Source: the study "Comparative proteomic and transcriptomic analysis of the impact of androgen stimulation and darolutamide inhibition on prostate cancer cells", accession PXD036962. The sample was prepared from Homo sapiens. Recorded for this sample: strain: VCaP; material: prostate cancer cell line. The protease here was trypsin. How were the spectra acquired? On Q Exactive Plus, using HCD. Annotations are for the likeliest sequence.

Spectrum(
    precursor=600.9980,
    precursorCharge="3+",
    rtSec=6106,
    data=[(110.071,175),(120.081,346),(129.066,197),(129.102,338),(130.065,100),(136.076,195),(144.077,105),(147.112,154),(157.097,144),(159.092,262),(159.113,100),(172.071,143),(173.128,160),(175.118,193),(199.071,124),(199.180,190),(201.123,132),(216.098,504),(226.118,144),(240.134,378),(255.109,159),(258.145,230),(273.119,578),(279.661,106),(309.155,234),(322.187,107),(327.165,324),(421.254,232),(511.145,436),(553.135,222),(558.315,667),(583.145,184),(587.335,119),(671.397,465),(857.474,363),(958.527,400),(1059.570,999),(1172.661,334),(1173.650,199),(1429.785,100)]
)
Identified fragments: 175.118: y1; 322.187: y2; 421.254: y3; 558.315: y4; 279.661: y4++; 671.397: y5; 857.474: y6; 958.527: y7; 1059.570: y8; 1172.661: y9; 1429.785: y12; 216.098: b2; 273.119: b3; 199.071: b2-NH3; 255.109: b3-H2O; 129.102: internal-GV-CO; 144.077: internal-NG-CO; 157.097: internal-GV; 172.071: internal-NG; 173.128: internal-SL-CO; 201.123: internal-SL; 240.134: internal-GSL-H2O; 258.145: internal-GSL; 110.071: immonium H; 120.081: immonium F; 159.092: immonium W
Likeliest peptide: TNGVGSLITTWIHVFR, high
Mods: none; Error: +2.2 ppm; Intensity explained: 73%; Bonds covered: 12 of 15; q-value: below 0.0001; From protein: Sulfate transporter (SLC26A2, P50443); Position in protein: 280-295; Protein's organism: Homo sapiens; Neutral mass: 1799.972 Da; Stretches of unproven order: T1-N2, G5-L7